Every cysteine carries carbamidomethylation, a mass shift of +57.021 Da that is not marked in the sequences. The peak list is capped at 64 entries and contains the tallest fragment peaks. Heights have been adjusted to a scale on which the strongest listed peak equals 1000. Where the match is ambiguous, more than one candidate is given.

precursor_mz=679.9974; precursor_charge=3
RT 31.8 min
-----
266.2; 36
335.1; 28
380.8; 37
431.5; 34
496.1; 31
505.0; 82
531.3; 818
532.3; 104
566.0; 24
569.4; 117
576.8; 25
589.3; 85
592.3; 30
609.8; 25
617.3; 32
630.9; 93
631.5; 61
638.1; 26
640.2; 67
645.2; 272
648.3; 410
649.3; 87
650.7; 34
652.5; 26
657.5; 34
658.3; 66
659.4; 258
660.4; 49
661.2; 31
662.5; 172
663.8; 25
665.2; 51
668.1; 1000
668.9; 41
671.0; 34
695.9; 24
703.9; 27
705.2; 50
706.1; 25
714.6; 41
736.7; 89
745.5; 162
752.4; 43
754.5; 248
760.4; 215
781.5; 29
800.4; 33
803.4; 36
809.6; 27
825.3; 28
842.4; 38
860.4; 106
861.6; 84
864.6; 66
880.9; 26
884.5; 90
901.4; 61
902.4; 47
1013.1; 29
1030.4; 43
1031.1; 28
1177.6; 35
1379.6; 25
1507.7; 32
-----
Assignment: YEQNLGPVEFTTQPVCR
Estimated confidence: 0.99
Calculated mass: 2036.9626 Da
Precursor mass error: +3.8 ppm
Matched intensity: 53%
Backbone bonds with an ion: 11 of 16
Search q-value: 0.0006
Protein: carboxypeptidase Taq (Tb11.02.0100, Q386R0)
Position in protein: 272-288
Species: Trypanosoma brucei
Neutral mass: 2036.970 Da
Annotation:
* 266.2 = y4++
* 335.1 = y2
* 380.8 = y6++
* 505.0 = y8++
* 531.3 = y4
* 532.3 = y4 iso1
* 569.4 = y9++
* 589.3 = b10++
* 630.9 = b11-H2O++
* 648.3 = b5
* 649.3 = b5 iso1
* 658.3 = y11-H2O++
* 659.4 = y5
* 660.4 = y5 iso1
* 695.9 = y12++
* 705.2 = b6
* 706.1 = b6 iso1
* 745.5 = b13-H2O++
* 752.4 = y13++
* 754.5 = b13++
* 760.4 = y6
* 809.6 = y14++
* 901.4 = b8
* 1030.4 = b9
* 1177.6 = b10
* 1379.6 = b12
* 1507.7 = b13

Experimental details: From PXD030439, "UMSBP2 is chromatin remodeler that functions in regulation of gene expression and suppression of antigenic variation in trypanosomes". The origin of the sample is Trypanosoma brucei. Sample details: material: cell lysate; treatment: affinity pull-down with TbUMSBP2 bait; extract: high-salt eluate, SDS-PAGE gel band, tryptic digest. Peptides were generated by digestion with trypsin. Acquired on LTQ Orbitrap with CID. Fragments were measured at unit resolution, so match them within 0.5 m/z.